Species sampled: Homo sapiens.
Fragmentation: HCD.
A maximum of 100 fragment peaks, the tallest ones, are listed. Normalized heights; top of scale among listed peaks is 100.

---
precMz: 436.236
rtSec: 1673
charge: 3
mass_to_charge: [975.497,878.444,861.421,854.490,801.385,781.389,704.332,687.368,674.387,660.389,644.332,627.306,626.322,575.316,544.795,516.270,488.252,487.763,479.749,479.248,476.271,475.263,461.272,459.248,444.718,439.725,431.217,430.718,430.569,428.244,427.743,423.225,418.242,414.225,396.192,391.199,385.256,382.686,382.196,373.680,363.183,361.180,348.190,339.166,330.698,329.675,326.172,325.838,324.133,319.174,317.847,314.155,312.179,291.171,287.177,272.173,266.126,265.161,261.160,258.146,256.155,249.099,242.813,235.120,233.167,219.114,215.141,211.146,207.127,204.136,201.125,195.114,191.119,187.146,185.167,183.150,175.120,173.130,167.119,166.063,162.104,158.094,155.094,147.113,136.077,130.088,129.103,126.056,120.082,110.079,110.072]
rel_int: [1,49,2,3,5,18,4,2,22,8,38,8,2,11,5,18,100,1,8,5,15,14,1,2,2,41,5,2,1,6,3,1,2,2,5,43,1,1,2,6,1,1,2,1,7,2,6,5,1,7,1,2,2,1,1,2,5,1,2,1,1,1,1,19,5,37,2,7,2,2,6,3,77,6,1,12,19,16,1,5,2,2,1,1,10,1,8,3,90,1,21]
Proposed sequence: AFLPPHQGFHR [0.99]
Calculated mass: 1305.6731 Da
Bonds covered: 9 of 10
Order taken from the database: A1-F2
Matched peaks: 488.25 y8(2+), 120.08 imm(F), 191.12 a2, 878.44 y7, 391.20 y6(2+), 439.73 y7(2+), 644.33 y5, 219.11 b2, 110.07 imm(H), 175.12 y1, 235.12 int(PH), 781.39 y6, 516.27 y4, 183.15 int(LP-28), 627.31 y5-17, 211.15 int(LP), 326.17 y8(3+) iso1, 544.80 y9(2+), 431.22 y7-17(2+), 325.84 y8(3+), 233.17 int(FL-28), 266.13 int(HQ), 704.33 int(PHQGFH), 195.11 int(PP), 861.42 y7-17, 314.16 y5-17(2+), 207.13 int(PH-28), 312.18 y2, 261.16 int(FL), 158.09 y1-17, 459.25 y3, 975.50 y8, 363.18 int(PHQ), 382.69 y6-17(2+), 167.12 int(PP-28)